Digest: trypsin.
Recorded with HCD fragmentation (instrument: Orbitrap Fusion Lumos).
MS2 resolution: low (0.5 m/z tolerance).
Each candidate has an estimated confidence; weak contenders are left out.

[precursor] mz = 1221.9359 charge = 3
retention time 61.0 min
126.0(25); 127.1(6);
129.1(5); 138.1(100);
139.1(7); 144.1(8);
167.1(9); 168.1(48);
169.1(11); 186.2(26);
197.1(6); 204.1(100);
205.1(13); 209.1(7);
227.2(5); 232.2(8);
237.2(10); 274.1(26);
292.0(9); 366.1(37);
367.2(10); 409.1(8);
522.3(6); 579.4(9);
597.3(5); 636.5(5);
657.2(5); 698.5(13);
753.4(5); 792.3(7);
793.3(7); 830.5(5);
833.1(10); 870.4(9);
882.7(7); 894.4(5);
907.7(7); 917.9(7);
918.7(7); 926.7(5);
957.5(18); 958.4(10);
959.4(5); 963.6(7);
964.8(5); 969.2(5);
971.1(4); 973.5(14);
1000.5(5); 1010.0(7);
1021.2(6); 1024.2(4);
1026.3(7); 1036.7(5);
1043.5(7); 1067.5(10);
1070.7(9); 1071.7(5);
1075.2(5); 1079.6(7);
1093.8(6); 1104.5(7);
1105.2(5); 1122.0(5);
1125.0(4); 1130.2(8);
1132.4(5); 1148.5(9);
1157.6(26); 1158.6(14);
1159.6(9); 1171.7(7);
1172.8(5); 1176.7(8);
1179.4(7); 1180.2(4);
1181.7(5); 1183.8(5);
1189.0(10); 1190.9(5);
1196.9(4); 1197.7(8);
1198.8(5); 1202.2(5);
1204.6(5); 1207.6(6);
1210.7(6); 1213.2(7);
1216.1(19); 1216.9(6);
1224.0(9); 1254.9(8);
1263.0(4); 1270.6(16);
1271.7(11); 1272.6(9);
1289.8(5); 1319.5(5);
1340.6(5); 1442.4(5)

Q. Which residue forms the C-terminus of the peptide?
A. The residue is arginine (R).

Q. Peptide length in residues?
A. 36 residues in total.

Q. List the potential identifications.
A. HVGDLGNVTADKDGVADVSIEDSVISLSGDHCIIGR
Confidence: confident, 99%

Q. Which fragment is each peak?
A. 209.1 a2; 232.2 y2; 237.2 b2; 409.1 b4; 522.3 b5; 579.4 b6 or y11 2+; 698.5 y6; 792.3 b8; 833.1 b17 2+; 870.4 y8; 957.5 y9; 958.4 y9 M+1; 973.5 b20-H2O 2+; 1000.5 y19 2+; 1070.7 y10; 1071.7 y10 M+1; 1079.6 b11; 1104.5 b22 2+; 1148.5 b23 2+; 1157.6 y11; 1158.6 y11 M+1; 1171.7 y23 2+; 1197.7 b24 2+; 1207.6 b12; 1216.1 precursor-H2O 3+; 1270.6 y12; 1271.7 y12 M+1

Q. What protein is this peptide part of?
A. Superoxide dismutase [Cu-Zn] (SOD1, P00441), residues 81 to 116.

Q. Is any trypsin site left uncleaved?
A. 1 missed, following K12.

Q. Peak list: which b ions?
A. b2, b4, b5, b8, b11, b12, b17, b22, b23 and b24.

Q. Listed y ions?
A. y2, y6, y8, y9, y10, y11, y12, y19 and y23.